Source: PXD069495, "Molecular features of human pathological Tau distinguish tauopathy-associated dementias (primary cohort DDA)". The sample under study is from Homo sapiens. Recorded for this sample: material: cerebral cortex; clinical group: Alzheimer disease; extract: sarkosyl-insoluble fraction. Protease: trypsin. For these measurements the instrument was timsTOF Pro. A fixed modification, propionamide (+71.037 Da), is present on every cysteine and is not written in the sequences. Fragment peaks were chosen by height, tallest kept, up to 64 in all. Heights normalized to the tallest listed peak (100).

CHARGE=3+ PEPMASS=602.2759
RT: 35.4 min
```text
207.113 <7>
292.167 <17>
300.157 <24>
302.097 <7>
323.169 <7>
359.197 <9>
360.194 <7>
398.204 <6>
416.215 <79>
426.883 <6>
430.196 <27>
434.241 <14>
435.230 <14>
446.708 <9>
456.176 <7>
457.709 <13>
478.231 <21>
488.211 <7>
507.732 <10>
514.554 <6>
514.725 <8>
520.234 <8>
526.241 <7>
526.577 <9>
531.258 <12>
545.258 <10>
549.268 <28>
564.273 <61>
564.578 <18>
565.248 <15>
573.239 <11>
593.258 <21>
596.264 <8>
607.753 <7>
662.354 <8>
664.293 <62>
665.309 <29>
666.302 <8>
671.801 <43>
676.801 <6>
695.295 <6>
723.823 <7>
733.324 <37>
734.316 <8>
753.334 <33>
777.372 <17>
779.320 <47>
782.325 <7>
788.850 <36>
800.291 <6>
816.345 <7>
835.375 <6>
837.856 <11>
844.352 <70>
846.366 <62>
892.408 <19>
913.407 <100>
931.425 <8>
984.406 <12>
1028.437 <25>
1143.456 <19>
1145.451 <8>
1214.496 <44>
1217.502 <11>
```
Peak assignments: {"359.20": "y3", "416.22": "y4", "545.26": "y5", "733.32": "y7", "816.35": "y8", "913.41": "y9", "1028.44": "y10", "514.73": "y10 2+", "1143.46": "y11", "1214.50": "y12", "607.75": "y12 2+", "671.80": "y13 2+", "753.33": "y14 2+", "788.85": "y15 2+", "526.24": "y15 3+", "846.37": "y16 2+", "564.58": "y16 3+", "300.16": "b3", "662.35": "b6", "777.37": "b7", "892.41": "b8", "446.71": "b8 2+", "695.30": "b13 2+", "723.82": "b14 2+", "398.20": "y4-H2O", "837.86": "y16-NH3 2+", "323.17": "b6-NH3 2+", "593.26": "b11-H2O 2+", "596.26": "precursor-H2O 3+", "292.17": "int. YK", "302.10": "int. ADD", "430.20": "int. KADD", "434.24": "int. AYKA", "478.23": "int. DAYK", "526.58": "y15 3+ M+1"}
Best hit: LDAYKADDPT[Dehydrated]MGEGPDK
Confidence: 90%
Chemical formula: C77H117N19O29S
Monoisotopic mass: 1803.7985 Da
Explained intensity: 61%
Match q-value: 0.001
Order taken from the database: M11-G12, P15-K17